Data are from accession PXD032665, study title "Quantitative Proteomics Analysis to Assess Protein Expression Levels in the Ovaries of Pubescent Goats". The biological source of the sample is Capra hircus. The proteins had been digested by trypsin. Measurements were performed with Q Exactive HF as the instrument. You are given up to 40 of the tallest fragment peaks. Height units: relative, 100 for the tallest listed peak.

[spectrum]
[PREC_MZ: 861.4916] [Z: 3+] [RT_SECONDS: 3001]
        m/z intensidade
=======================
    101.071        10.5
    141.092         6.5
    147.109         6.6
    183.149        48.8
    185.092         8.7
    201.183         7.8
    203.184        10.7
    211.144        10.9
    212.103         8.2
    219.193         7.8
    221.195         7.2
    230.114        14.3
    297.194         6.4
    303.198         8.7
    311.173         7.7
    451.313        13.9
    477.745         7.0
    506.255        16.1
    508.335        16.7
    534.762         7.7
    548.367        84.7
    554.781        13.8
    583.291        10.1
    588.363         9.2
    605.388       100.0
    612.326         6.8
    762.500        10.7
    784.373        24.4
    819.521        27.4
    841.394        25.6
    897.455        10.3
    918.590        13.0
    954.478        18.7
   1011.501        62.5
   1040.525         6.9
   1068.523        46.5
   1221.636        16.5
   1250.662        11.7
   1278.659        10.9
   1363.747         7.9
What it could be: unidentified
Measured neutral mass: 2581.453 Da